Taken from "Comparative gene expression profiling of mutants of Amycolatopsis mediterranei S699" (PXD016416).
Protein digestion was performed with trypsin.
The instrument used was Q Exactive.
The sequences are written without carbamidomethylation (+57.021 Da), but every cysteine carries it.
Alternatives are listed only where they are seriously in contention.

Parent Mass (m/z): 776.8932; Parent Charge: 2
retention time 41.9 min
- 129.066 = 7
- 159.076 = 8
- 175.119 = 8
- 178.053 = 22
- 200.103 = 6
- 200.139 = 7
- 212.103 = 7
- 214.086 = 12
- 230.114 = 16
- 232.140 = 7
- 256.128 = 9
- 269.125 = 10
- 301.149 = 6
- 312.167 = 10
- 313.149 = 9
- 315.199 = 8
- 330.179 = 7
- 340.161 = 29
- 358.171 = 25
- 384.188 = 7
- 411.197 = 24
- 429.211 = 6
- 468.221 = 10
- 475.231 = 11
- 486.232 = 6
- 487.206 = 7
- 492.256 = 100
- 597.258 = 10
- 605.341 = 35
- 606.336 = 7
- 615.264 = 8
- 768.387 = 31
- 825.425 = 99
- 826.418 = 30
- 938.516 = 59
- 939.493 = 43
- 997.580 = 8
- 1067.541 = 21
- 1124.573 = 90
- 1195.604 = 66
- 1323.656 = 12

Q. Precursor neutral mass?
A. Applying (m/z − 1.00728) × 2 yields 1551.772 Da.

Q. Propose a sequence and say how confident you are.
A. GATGAAGEIGYLPYGR
Assignment confidence: high

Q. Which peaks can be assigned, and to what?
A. 129.066 -> b_2; 159.076 -> internal TG; 175.119 -> y_1; 200.103 -> internal GAA; 212.103 -> b_3-H2O; 230.114 -> b_3; 232.140 -> y_2; 269.125 -> b_4-H2O; 301.149 -> internal ATGA; 330.179 -> a_5; 340.161 -> b_5-H2O; 358.171 -> b_5; 411.197 -> b_6-H2O; 429.211 -> b_6; 468.221 -> b_7-H2O; 475.231 -> y_4-NH3; 486.232 -> b_7; 492.256 -> y_4; 597.258 -> b_8-H2O; 605.341 -> y_5; 615.264 -> b_8; 768.387 -> precursor-NH3++; 825.425 -> y_7; 938.516 -> y_8; 1067.541 -> y_9; 1124.573 -> y_10; 1195.604 -> y_11; 1323.656 -> y_13

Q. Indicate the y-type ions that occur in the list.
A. y1, y2, y4, y5, y7, y8, y9, y10, y11 and y13.

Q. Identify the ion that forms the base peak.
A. m/z 492.256 is due to y_4, that is, the last 4 residues (PYGR), charge 1+.

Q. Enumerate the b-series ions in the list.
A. b2, b3, b5, b6, b7 and b8.

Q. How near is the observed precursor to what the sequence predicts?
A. We calculate m/z 776.8914, so the error is +2.4 ppm.